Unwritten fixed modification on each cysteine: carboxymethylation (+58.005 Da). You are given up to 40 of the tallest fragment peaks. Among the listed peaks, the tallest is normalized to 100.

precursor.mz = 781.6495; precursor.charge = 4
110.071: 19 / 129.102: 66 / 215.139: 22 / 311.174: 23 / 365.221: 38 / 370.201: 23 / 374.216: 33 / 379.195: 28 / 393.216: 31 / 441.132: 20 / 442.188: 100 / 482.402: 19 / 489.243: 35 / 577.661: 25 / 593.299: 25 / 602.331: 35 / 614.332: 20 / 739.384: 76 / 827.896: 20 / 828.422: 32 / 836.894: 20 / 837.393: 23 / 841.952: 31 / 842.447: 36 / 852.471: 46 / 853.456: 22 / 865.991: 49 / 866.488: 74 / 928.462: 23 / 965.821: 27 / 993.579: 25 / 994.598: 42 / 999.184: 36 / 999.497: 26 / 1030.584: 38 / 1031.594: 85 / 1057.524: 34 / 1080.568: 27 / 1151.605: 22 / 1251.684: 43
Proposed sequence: KTLLIVSHDQGFLDDVCTDIIHLDAQR, 0.90
Formula: C136H219N37O45S | Calculated monoisotopic mass: 3122.5706 Da | Cleavages seen: 8 of 26 | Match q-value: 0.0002 | From protein: ATP-binding cassette sub-family F member 1 (ABCF1, Q8NE71) | Residues: 499-525 | Observed mass: 3122.569 Da | Order taken from the database: T2-D15, V16-T18, D19-I20, A25-R27
Identified fragments:
110.071: 19 (imm. H) / 129.102: 66 (unknown) / 215.139: 22 (unknown) / 311.174: 23 (unknown) / 365.221: 38 (unknown) / 370.201: 23 (y6 2+) / 374.216: 33 (y3) / 379.195: 28 (unknown) / 393.216: 31 (unknown) / 441.132: 20 (unknown) / 442.188: 100 (unknown) / 482.402: 19 (unknown) / 489.243: 35 (y4) / 577.661: 25 (unknown) / 593.299: 25 (unknown) / 602.331: 35 (y5) / 614.332: 20 (unknown) / 739.384: 76 (y6) / 827.896: 20 (unknown) / 828.422: 32 (unknown) / 836.894: 20 (unknown) / 837.393: 23 (unknown) / 841.952: 31 (b15 2+) / 842.447: 36 (b15 2+ 13C) / 852.471: 46 (y7) / 853.456: 22 (unknown) / 865.991: 49 (unknown) / 866.488: 74 (unknown) / 928.462: 23 (unknown) / 965.821: 27 (unknown) / 993.579: 25 (unknown) / 994.598: 42 (unknown) / 999.184: 36 (y26 3+) / 999.497: 26 (unknown) / 1030.584: 38 (unknown) / 1031.594: 85 (unknown) / 1057.524: 34 (unknown) / 1080.568: 27 (y9) / 1151.605: 22 (unknown) / 1251.684: 43 (unknown)

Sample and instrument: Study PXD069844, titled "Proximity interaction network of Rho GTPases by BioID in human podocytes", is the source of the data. The sample originates from Homo sapiens. Experimental condition: material: immortalized podocytes, streptavidin pulldown. Protease for the digest: trypsin. Spectra from Orbitrap Fusion.